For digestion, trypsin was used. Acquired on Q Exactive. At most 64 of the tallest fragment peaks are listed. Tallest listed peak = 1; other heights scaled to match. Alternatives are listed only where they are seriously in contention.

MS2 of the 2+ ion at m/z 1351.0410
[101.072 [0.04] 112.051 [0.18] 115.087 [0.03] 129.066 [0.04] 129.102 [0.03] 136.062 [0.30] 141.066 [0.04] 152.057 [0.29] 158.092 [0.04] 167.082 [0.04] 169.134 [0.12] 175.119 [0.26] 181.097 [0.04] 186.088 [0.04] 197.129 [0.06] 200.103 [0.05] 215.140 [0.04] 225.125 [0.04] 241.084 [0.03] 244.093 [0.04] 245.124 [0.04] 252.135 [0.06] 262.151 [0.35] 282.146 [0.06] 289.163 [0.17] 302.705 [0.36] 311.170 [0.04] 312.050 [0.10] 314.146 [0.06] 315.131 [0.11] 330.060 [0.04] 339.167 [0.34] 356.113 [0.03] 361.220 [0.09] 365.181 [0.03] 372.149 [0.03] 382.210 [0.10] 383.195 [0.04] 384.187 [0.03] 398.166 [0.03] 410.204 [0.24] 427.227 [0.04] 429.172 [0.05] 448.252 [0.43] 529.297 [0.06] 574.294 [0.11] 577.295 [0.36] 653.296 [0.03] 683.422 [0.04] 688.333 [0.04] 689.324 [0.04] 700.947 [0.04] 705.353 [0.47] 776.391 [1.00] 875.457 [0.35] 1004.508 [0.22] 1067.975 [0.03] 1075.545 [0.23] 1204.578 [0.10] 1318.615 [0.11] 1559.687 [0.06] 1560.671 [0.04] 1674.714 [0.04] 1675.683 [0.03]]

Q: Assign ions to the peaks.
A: y_7 = 776.391, y_6 = 705.353, y_4 = 448.252, y_5 = 577.295, y_8 = 875.457, y_2 = 262.151, b_4-H2O = 339.167, y_1 = 175.119, b_5-H2O = 410.204, y_10 = 1075.545, y_9 = 1004.508, y_12 = 1318.615, int. AQD = 315.131, y_11 = 1204.578, y_3 = 361.220, b_3-H2O = 282.146, int. GGAQ = 314.146, y_15-H3PO4 = 1559.687, int. AQ = 200.103, y_16-H3PO4 = 1674.714, a_2 = 215.140, int. GGA = 186.088, y_1-NH3 = 158.092, imm(Q) = 101.072, y_6-NH3 = 688.333, b_2-H2O = 225.125, y_2-NH3 = 245.124, int. GA = 129.066, int. QD = 244.093, int. GAQD = 372.149, b_7-H2O = 653.296

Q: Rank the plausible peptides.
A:
1) ELGGAQDEEDGS(+79.97)DNEAEVAQESVSR - secure

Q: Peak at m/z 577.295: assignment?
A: The identity of the m/z 577.295 peak is y_5: the last 5 residues (ESVSR), charge 1+.

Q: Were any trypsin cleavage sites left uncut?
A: None were missed.